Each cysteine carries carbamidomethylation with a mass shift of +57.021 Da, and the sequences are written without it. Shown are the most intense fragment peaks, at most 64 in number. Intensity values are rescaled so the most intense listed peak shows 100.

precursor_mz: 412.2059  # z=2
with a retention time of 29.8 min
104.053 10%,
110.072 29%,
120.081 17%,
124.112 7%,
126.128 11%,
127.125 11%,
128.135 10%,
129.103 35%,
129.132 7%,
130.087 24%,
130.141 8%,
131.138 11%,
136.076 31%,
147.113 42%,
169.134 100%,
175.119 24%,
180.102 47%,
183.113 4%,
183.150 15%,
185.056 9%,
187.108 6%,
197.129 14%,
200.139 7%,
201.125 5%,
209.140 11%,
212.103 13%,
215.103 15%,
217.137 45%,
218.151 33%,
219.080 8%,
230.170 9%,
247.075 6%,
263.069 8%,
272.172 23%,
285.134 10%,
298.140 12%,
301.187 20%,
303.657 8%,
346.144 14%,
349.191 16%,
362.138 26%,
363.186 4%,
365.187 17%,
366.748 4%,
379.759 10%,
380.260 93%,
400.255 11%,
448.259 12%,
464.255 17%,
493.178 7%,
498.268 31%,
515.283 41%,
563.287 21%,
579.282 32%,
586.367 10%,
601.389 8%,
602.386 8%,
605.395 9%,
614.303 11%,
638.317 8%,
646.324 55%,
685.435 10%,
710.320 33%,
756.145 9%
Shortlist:
* LMDVM(+15.99)AK: 0.75
* LM(+15.99)DVMAK: 0.25
The fragments leave the site open.
Measured neutral mass: 822.397 Da
Fragment annotation, assuming the first:
104.053 10% = Imm-M,
110.072 29% = unassigned,
120.081 17% = unassigned,
124.112 7% = unassigned,
126.128 11% = unassigned,
127.125 11% = unassigned,
128.135 10% = unassigned,
129.103 35% = y1-H2O,
129.132 7% = unassigned,
130.087 24% = y1-NH3,
130.141 8% = unassigned,
131.138 11% = unassigned,
136.076 31% = unassigned,
147.113 42% = y1,
169.134 100% = unassigned,
175.119 24% = unassigned,
180.102 47% = unassigned,
183.113 4% = unassigned,
183.150 15% = unassigned,
185.056 9% = unassigned,
187.108 6% = unassigned,
197.129 14% = unassigned,
200.139 7% = y2-H2O,
201.125 5% = y2-NH3,
209.140 11% = unassigned,
212.103 13% = unassigned,
215.103 15% = unassigned,
217.137 45% = a2,
218.151 33% = y2,
219.080 8% = unassigned,
230.170 9% = unassigned,
247.075 6% = unassigned,
263.069 8% = unassigned,
272.172 23% = unassigned,
285.134 10% = unassigned,
298.140 12% = unassigned,
301.187 20% = y3-CH4SO,
303.657 8% = unassigned,
346.144 14% = int(MDV),
349.191 16% = unassigned,
362.138 26% = int(DVM(+15.99)),
363.186 4% = unassigned,
365.187 17% = y3,
366.748 4% = unassigned,
379.759 10% = unassigned,
380.260 93% = unassigned,
400.255 11% = y4-CH4SO,
448.259 12% = unassigned,
464.255 17% = y4,
493.178 7% = int(MDVM(+15.99)),
498.268 31% = unassigned,
515.283 41% = y5-CH4SO,
563.287 21% = unassigned,
579.282 32% = y5,
586.367 10% = unassigned,
601.389 8% = unassigned,
602.386 8% = unassigned,
605.395 9% = unassigned,
614.303 11% = unassigned,
638.317 8% = unassigned,
646.324 55% = y6-CH4SO,
685.435 10% = unassigned,
710.320 33% = y6,
756.145 9% = unassigned

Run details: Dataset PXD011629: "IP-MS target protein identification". Digested with trypsin. Fragmentation was done with HCD.